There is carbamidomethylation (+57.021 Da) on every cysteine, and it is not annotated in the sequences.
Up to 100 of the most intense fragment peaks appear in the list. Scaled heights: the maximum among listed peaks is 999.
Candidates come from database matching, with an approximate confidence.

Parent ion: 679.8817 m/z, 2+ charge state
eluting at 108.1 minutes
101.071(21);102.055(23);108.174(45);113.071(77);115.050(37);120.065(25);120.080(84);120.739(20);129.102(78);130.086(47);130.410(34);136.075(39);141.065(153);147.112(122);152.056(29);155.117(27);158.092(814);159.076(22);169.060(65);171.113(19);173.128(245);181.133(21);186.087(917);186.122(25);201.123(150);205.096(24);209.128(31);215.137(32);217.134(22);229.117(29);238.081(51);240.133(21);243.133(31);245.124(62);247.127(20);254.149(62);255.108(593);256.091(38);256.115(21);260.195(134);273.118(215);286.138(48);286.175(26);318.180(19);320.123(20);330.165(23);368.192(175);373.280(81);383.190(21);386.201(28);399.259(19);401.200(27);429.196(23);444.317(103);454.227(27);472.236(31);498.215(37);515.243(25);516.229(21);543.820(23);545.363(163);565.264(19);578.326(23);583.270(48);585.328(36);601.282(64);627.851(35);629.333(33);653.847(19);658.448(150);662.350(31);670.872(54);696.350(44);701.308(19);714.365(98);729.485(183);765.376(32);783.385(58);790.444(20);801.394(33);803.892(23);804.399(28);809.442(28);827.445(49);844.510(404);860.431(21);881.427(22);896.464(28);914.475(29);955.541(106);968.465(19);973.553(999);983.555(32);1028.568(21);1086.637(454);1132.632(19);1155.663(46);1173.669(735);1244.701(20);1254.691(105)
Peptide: NASIEDALTAILK
Assignment confidence: 99%
Modifications: none | Theoretical neutral mass: 1357.7453 Da | Precursor mass error: +2.6 ppm | Cleavages seen: 12 of 12 | Order taken from the database: none
Explained peaks:
102.055	E immonium
129.102	y1-H2O+
130.086	y1-NH3+
141.065	int. AS-H2O
147.112	y1+
158.092	a2+
159.076	int. AS
169.060	b2-NH3+
173.128	int. SI-CO
186.087	b2+
201.123	int. SI
215.137	int. LT
243.133	int. IE
245.124	a3+
255.108	b3-H2O+
256.091	b3-NH3+
260.195	y2+
273.118	b3+
286.175	int. ALT
330.165	int. SIE
368.192	b4-H2O+
373.280	y3+
386.201	b4+
399.259	int. LTAI
401.200	int. ASIE
429.196	int. IEDA
444.317	y4+
498.215	b5-NH3+
515.243	b5+
543.820	y10++
545.363	y5+
658.448	y6+
670.872	precursor-H2O++
701.308	b7+
729.485	y7+
844.510	y8+
955.541	y9-H2O+
968.465	b10-H2O+
973.553	y9+
1086.637	y10+
1155.663	y11-H2O+
1173.669	y11+
1244.701	y12+

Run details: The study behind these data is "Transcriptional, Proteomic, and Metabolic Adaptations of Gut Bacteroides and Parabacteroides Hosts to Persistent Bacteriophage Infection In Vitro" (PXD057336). The protease here was trypsin. Data were collected with HCD fragmentation on Orbitrap Exploris 480.